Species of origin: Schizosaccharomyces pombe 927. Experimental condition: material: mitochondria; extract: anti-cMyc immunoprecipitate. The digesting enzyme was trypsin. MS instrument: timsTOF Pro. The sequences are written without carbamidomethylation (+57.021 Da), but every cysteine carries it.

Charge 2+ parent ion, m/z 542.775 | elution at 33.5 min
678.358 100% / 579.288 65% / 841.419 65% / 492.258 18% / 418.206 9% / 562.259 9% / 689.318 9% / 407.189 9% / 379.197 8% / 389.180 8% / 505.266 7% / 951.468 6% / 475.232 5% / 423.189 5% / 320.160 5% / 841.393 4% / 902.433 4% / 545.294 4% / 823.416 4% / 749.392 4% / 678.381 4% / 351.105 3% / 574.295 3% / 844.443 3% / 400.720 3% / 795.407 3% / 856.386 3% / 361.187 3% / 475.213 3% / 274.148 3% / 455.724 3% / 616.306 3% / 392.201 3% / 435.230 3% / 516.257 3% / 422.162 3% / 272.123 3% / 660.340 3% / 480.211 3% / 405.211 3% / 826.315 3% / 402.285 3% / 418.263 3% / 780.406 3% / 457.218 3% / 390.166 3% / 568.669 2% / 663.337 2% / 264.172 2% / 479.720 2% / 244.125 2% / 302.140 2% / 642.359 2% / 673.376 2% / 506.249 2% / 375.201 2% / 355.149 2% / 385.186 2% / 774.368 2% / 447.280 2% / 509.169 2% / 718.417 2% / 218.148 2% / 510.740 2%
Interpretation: DKYVSGPYR, secure
Elemental formula: C49H73N13O15 | Share of listed intensity explained: 67% | Cleavages seen: 6 of 8 | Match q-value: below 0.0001 | Order not shown by the fragments: D1-K2, P7-Y8
What each peak is: 678.358 -> y6, 579.288 -> y5, 841.419 -> y7, 492.258 -> y4, 418.206 -> y3-NH3, 562.259 -> y5-NH3, 407.189 -> b3, 379.197 -> a3, 389.180 -> b3-H2O, 475.232 -> y4-NH3, 823.416 -> y7-H2O, 455.724 -> b8^2, 435.230 -> y3, 660.340 -> y6-H2O, 390.166 -> b3-NH3, 244.125 -> b2